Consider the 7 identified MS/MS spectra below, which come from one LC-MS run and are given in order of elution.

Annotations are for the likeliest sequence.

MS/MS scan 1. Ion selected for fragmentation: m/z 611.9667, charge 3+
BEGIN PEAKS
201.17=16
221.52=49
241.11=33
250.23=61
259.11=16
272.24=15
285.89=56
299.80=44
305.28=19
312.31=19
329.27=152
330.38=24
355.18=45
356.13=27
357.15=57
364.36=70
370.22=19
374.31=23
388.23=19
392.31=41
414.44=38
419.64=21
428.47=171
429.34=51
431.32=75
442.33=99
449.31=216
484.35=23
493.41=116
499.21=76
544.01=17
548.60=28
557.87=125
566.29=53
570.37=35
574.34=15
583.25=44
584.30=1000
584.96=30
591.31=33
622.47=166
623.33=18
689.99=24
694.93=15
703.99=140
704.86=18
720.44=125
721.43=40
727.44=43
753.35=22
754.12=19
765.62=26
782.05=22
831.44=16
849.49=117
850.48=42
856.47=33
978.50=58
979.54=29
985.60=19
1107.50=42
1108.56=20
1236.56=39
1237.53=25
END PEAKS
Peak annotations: y2+ 272.24, y3+ 329.27, y5+ 591.31, y6+ 720.44, y7+ 849.49, y8+ 978.50, y9+ 1107.50, y10+ 1236.56, b1+ 442.33, b2+ 499.21, b2++ 250.23, b3++ 299.80, b4+ 727.44, b4++ 364.36, b5+ 856.47, b6+ 985.60, b6++ 493.41, b7++ 557.87, b8++ 622.47, b9++ 703.99, b10++ 753.35, b11++ 782.05, b6-H2O++ 484.35, a3+ 570.37, y6+ iso1 721.43, y7+ iso1 850.48, y8+ iso1 979.54, y9+ iso1 1108.56, y10+ iso1 1237.53
Sequence: (+304.21)-HGVEEEEEYVGPR
Probability: 99%
Matched intensity: 44% | Order not fixed by the main ion series: P12-R13

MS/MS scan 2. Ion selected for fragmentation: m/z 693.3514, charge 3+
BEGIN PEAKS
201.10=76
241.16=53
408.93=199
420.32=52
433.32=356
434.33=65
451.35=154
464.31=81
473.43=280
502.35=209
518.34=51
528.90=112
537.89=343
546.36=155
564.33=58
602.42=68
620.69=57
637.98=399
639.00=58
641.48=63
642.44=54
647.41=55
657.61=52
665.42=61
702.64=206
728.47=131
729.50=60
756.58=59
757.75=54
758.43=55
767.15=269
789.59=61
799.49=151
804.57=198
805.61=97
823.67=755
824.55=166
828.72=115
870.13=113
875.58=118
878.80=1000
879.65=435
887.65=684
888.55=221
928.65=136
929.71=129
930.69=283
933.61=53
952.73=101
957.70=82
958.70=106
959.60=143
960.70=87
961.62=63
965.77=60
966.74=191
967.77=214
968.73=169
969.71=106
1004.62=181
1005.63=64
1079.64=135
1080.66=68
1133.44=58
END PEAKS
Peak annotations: y5+ 502.35, y8++ 408.93, y9++ 473.43, y10++ 537.89, y11++ 602.42, y12++ 637.98, y13++ 702.64, y14++ 767.15, y15++ 823.67, b1+ 433.32, b2+ 546.36, b4+ 804.57, b5+ 875.58, b6+ 1004.62, b15++ 952.73, y6-NH3+ 641.48, y7-NH3+ 728.47, y8-NH3+ 799.49, y9-H2O++ 464.31, y10-H2O++ 528.90, a2+ 518.34, a3+ 647.41, b1+ iso1 434.33, y7-NH3+ iso1 729.50, b4+ iso1 805.61, b6+ iso1 1005.63
Sequence: (+304.21)-QLEEAEEEASRAQAGR
Probability: 99%
Matched intensity: 45% | Order not fixed by the main ion series: A9-R11, A12-G15

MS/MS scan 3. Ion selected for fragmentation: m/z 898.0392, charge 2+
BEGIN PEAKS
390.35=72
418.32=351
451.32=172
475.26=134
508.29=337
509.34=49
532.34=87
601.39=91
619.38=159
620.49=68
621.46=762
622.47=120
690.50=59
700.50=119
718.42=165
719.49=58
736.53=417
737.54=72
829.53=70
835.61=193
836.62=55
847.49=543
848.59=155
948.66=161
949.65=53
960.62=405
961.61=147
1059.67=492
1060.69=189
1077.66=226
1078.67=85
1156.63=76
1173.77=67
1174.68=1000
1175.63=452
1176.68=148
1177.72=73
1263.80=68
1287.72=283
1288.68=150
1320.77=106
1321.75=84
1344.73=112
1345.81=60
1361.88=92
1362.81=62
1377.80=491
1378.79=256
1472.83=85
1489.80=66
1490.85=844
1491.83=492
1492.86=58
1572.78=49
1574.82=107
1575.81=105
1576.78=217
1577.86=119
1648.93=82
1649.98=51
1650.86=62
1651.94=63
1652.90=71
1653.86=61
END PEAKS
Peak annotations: y1+ 451.32, y2+ 508.29, y3+ 621.46, y4+ 736.53, y5+ 835.61, y6+ 948.66, y7+ 1077.66, y8+ 1176.68, y9+ 1263.80, y10+ 1320.77, y11+ 1377.80, b1+ 418.32, b2+ 475.26, b3+ 532.34, b4+ 619.38, b5+ 718.42, b6+ 847.49, b7+ 960.62, b8+ 1059.67, b9+ 1174.68, b10+ 1287.72, b11+ 1344.73, b4-H2O+ 601.39, b5-H2O+ 700.50, b6-H2O+ 829.53, b9-H2O+ 1156.63, a1+ 390.35, a5+ 690.50, y2+ iso1 509.34, b4+ iso1 620.49, y3+ iso1 622.47, y4+ iso1 737.54, y5+ iso1 836.62, b6+ iso1 848.59, y6+ iso1 949.65, b7+ iso1 961.61, b8+ iso1 1060.69, y7+ iso1 1078.67, b9+ iso1 1175.63, y8+ iso1 1177.72, b10+ iso1 1288.68, y10+ iso1 1321.75, b11+ iso1 1345.81, y11+ iso1 1378.79
Sequence: (+304.21)-LGGSVELVDIGK(+304.21)
Probability: 99%
Matched intensity: 77% | Order not fixed by the main ion series: none

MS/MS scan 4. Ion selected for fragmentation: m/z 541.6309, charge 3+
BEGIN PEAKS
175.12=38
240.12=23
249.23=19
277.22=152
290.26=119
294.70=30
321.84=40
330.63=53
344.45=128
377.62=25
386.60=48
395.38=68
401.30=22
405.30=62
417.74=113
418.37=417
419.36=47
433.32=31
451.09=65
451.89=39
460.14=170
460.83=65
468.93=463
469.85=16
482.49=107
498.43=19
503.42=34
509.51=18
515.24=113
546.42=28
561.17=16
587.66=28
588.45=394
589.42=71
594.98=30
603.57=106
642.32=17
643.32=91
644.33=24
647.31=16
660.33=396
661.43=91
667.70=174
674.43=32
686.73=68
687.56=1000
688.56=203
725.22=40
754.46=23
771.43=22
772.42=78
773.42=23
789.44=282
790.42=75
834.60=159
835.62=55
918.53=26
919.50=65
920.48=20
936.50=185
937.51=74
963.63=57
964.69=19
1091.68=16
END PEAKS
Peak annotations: y1+ 175.12, y2+ 290.26, y5+ 660.33, y5++ 330.63, y6+ 789.44, y6++ 395.38, y7+ 936.50, y7++ 468.93, b3+ 588.45, b4+ 687.56, b4++ 344.45, b5+ 834.60, b5++ 417.74, b6+ 963.63, b6++ 482.49, b7+ 1091.68, b7++ 546.42, b9++ 667.70, y3-NH3+ 401.30, y4-NH3+ 515.24, y5-NH3+ 643.32, y6-H2O+ 771.43, y6-NH3+ 772.42, y7-NH3+ 919.50, a2+ 503.42, b1+ or y3+ 418.37, b8++ or y10++ 603.57, b3+ iso1 589.42, y5-NH3+ iso1 644.33, y5+ iso1 661.43, b4+ iso1 688.56, y6-NH3+ iso1 773.42, y6+ iso1 790.42, b5+ iso1 835.62, y7-NH3+ iso1 920.48, y7+ iso1 937.51, b6+ iso1 964.69
Sequence: (+304.21)-LLGVFEQNQDR
Probability: 99%
Matched intensity: 82% | Order not fixed by the main ion series: L1-G3, N8-Q9

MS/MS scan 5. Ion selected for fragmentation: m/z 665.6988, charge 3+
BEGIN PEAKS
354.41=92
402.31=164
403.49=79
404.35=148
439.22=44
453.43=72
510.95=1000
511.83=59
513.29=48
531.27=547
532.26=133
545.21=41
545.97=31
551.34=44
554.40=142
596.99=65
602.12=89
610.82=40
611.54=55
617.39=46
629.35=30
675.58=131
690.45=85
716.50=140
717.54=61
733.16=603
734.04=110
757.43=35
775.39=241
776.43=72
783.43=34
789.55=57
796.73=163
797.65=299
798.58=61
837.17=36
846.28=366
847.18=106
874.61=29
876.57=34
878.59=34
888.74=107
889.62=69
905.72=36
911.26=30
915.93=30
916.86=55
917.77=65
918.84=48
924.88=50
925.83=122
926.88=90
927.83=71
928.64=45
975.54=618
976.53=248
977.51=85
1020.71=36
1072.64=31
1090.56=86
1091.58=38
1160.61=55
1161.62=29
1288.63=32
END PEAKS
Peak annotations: y3+ 402.31, y4+ 531.27, y6+ 775.39, y8+ 975.54, y9+ 1090.56, y11+ 1288.63, y13++ 796.73, b1+ 404.35, b2+ 551.34, b3++ 354.41, b5+ 905.72, b5++ 453.43, b6+ 1020.71, b6++ 510.95, b7++ 554.40, b9++ 675.58, b10++ 733.16, b11++ 797.65, b13++ 911.26, y4-H2O+ 513.29, y5-NH3+ 629.35, y6-H2O+ 757.43, b3-NH3+ 690.45, b4-NH3+ 789.55, b8-H2O++ 602.12, y4+ iso1 532.26, y6+ iso1 776.43, y8+ iso1 976.53, y9+ iso1 1091.58
Sequence: (+304.21)-VFRVVDSIEDEVQR
Probability: 99%
Matched intensity: 69% | Order not fixed by the main ion series: V12-Q13

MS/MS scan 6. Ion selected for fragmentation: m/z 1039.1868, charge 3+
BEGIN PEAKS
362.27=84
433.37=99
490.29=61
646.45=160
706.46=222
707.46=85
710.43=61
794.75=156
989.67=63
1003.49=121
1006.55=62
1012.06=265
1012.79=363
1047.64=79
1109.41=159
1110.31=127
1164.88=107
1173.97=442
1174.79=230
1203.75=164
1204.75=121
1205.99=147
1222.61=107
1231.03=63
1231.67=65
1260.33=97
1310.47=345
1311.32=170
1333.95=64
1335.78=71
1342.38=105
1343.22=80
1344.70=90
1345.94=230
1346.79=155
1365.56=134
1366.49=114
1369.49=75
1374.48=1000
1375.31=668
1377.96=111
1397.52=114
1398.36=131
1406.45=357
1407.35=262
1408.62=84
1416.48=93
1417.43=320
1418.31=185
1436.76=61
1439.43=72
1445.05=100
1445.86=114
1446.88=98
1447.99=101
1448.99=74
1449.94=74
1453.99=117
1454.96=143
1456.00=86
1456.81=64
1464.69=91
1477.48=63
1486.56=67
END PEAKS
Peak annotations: y5+ 710.43, y20++ 1205.99, y23++ 1342.38, y24++ 1377.96, b1+ 362.27, b2+ 433.37, b3+ 490.29, b5+ 706.46, b8+ 1109.41, b9+ 1222.61, b10+ 1335.78, b11+ 1464.69, b16++ 1003.49, b20++ 1203.75, b21++ 1260.33, b23++ 1397.52, y12-NH3+ 1408.62, a11+ 1436.76, b5+ iso1 707.46, b8+ iso1 1110.31
Sequence: (+304.21)-GAGTDENC(+57.02)LIEILASRTNGEIFQM(+15.99)R
Probability: 99%
Matched intensity: 22% | Order not fixed by the main ion series: T4-D5, E6-C8, I12-R16, T17-E20, F22-Q23, M24-R25

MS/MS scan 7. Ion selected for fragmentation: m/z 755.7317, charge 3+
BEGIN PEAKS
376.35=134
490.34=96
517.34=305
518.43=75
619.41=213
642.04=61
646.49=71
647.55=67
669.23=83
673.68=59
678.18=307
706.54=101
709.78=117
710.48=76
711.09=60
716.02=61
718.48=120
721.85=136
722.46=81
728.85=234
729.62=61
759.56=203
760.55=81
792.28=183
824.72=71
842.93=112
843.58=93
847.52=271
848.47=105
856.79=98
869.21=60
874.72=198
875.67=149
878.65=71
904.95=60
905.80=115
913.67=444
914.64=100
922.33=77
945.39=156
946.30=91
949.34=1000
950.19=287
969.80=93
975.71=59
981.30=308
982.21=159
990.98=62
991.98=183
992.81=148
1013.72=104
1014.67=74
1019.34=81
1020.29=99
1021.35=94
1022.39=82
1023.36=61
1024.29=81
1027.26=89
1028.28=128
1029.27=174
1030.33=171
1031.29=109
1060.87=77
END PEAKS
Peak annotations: y5+ 517.34, y6+ 646.49, y7+ 759.56, b1+ 376.35, b2+ 490.34, b3+ 619.41, b4+ 718.48, b5+ 847.52, b6+ 975.71, y5+ iso1 518.43, y7+ iso1 760.55, b5+ iso1 848.47
Sequence: (+304.21)-ANEVEQM(+15.99)IRDLEASIAR
Probability: 99%
Matched intensity: 19% | Order not fixed by the main ion series: M7-D10, A13-R17

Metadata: Material from Rattus rattus was analysed. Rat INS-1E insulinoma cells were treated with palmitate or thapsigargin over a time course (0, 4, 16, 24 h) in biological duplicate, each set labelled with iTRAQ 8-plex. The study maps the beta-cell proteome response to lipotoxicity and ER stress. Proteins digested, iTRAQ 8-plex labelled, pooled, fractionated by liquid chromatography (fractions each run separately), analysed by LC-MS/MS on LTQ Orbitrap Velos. Experimental condition: material: INS-1E insulinoma cells; strain: INS-1E. Protein digestion was performed with trypsin. Instrument used: LTQ Orbitrap Velos. Fragmentation used: CID. The fragment scans are low resolution (about ±0.5 m/z).